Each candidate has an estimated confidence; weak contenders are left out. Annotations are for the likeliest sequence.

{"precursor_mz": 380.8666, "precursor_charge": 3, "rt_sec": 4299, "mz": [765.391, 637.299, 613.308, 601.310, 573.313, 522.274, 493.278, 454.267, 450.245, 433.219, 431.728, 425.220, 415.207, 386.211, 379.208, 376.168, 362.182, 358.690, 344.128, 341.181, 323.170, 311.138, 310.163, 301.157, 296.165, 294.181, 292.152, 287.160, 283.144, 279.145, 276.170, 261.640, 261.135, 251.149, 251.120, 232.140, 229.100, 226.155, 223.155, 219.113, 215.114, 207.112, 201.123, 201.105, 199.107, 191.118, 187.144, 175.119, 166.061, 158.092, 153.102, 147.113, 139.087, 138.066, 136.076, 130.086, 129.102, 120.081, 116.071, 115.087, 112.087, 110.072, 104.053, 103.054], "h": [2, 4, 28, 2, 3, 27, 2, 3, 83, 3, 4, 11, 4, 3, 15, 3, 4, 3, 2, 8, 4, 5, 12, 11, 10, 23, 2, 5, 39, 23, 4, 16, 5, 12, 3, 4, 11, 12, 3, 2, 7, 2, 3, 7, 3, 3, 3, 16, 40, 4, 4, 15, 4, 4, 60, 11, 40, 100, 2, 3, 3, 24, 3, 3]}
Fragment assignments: 120.08 imm F; 129.10 y1-H2O; 166.06 b1; 522.27 y4; 110.07 imm H; 279.15 b2; 294.18 y2; 261.64 y4 2+; 147.11 y1; 251.15 a2; 226.16 int(PK); 310.16 b5 2+; 425.22 y3; 229.10 int(PM); 130.09 y1-NH3; 301.16 b5-H2O 2+; 341.18 int(PKD); 201.11 int(PM-CO); 261.14 b2-H2O; 276.17 y2-H2O; 138.07 a1; 431.73 y7 2+; 415.21 b7-H2O 2+; 637.30 y5; 104.05 imm M; 376.17 int(PMF); 454.27 int(LPKD); 358.69 b6 2+; 601.31 b5-H2O; 765.39 y6; 344.13 int(DPM)
Interpretation: (fo)-HLPKDPMFK
How sure: 0.85
Mass error: -1.6 ppm | Intensity explained: 57% | Backbone bonds with an ion: 8 of 8 | Neutral mass: 1139.578 Da

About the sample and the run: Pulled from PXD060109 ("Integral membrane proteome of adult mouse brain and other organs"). Sample origin: Mus musculus. Experimental condition: genotype: wild type; material: skeletal muscle; extract: integral membrane fraction (carbonate-extracted); time: adult. Proteins were digested with trypsin.